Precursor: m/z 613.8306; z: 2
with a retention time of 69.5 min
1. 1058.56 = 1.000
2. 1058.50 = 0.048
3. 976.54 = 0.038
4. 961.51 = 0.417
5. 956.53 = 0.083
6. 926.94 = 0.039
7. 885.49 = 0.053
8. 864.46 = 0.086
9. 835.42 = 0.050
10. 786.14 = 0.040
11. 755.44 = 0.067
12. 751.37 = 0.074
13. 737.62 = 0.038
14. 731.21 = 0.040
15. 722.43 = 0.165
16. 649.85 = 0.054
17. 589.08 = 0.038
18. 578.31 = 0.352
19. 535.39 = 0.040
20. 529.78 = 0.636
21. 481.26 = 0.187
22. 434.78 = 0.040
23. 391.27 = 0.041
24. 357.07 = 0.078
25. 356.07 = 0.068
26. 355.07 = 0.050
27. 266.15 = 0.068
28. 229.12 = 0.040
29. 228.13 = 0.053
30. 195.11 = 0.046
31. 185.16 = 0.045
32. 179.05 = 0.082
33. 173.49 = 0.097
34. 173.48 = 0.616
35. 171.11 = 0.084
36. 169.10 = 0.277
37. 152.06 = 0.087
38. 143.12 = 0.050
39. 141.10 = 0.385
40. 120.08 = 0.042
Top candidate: APPPLYENLGR
Confidence: 0.99
Mods: none
Elemental formula: C56H87N15O16
Matched intensity: 61%
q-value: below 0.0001
Protein: glutaminase (CHLRE_03g167051v5, A0A2K3DWS8)
Residues: 233-243
Species: Chlamydomonas reinhardtii
Precursor neutral mass: 1225.647 Da
Explained peaks: 1058.56 y9 | 529.78 y9²⁺ | 961.51 y8 | 141.10 a2 | 578.31 y10²⁺ | 169.10 b2 | 481.26 y8²⁺ | 864.46 y7 | 751.37 y6 | 266.15 b3 | 195.11 int. PP
Likely interfering peptide: VAGADGAAAEAAYPHSLLR (3+), giving 171.11 b2 | 228.13 b3 | 722.43 y6 | 885.49 y7 | 956.53 y8

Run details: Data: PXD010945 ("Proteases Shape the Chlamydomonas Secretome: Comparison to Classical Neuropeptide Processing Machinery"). The origin of the sample is Chlamydomonas reinhardtii. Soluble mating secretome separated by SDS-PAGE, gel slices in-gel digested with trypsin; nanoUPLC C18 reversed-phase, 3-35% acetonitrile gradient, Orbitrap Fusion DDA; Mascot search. Conditions of this sample: material: soluble secretome of mating gametes; extract: SDS-PAGE gel slice, tryptic digest. The protease used was trypsin. Instrument: Orbitrap Fusion, HCD.